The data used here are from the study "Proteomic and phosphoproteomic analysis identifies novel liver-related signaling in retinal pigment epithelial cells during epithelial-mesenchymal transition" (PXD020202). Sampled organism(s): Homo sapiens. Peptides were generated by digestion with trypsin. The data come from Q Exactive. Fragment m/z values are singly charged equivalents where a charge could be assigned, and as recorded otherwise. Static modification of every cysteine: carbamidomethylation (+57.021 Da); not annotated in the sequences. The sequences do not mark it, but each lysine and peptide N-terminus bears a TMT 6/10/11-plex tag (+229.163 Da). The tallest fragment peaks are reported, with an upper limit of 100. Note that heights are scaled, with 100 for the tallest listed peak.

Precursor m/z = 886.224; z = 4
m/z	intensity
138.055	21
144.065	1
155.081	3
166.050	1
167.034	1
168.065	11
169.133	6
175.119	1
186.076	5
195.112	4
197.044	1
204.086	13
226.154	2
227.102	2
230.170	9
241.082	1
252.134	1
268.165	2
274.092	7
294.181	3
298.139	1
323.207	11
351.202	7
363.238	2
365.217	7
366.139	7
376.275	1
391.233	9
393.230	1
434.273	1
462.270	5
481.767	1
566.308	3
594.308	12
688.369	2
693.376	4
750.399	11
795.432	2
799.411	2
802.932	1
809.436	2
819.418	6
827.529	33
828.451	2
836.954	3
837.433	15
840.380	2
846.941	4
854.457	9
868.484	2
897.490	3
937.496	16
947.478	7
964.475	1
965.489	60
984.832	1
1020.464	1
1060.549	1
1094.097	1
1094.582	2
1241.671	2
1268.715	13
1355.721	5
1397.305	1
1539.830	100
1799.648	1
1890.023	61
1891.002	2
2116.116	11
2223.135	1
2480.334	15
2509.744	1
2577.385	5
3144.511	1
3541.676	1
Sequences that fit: {"YGGSVGSQPPPVAPEPGPVPSSPSQEPPTKR": "99%"}
Share of listed intensity explained: 75%; Cleavages seen: 15 of 30; Protein match: UBX domain-containing protein 1 (UBXN1, Q04323); Residues: 179-209; Observed mass: 3540.867 Da
Fragment matches: PG internal 155.081 | y1 175.119 | PP internal 195.112 | PE internal 227.102 | cleaved tag 230.170 | PGP internal 252.134 | PVA internal 268.165 | PPV internal 294.181 | APE internal 298.139 | PGPV internal 351.202 | PPVA internal 365.217 | PPPV internal 391.233 | b1 393.230 | PPPVA internal 462.270 | b4 594.308 | b5 693.376 | b6 750.399 | a7 809.436 | b7-H2O 819.418 | y5 827.529 | b7 837.433 | y14^2 868.484 | a8 937.496 | b8-H2O 947.478 | b8 965.489 | y9 1268.715 | b12 1355.721 | y12 1539.830 | y16 1890.023 | y18 2116.116 | y22 2480.334 | y23 2577.385